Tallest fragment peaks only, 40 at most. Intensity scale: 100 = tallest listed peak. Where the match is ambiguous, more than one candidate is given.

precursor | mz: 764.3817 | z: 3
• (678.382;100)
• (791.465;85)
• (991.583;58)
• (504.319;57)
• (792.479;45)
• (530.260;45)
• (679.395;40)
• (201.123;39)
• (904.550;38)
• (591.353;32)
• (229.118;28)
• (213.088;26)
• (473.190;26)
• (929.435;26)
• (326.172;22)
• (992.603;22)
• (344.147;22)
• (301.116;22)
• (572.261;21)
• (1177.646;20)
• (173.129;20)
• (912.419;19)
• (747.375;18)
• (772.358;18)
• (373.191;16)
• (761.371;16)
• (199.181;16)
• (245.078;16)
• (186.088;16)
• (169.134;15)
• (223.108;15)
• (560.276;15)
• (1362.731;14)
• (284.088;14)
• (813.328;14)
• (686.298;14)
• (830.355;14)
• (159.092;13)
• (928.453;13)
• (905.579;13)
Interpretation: VEDEVNSGVGQDASLLSSPFIK
Match confidence: 99%
PTMs: none | Formula: C99H159N25O37 | Monoisotopic mass: 2290.1329 Da | Explained intensity: 61% | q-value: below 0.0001 | Stretches of unproven order: V1-E2, S7-G8, G10-Q11, D12-A13, P19-K22
Fragment ions:
504.319  y4
591.353  y5
678.382  y6
791.465  y7
904.550  y8
991.583  y9
1177.646  y11
1362.731  y13
229.118  b2
344.147  b3
473.190  b4
572.261  b5
686.298  b6
830.355  b8
929.435  b9
813.328  b8-NH3
201.123  a2
186.088  GQ internal
245.078  ED internal
301.116  GQD internal

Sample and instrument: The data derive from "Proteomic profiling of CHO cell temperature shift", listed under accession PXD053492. The biological material was derived from Cricetulus griseus. Conditions of this sample: strain: CHO-K1 (monoclonal antibody producing); material: cells; medium: SFM-II; treatment: 37 °C (no shift). Proteins were digested with trypsin. Tandem mass spectra were obtained on Orbitrap Eclipse by means of HCD fragmentation.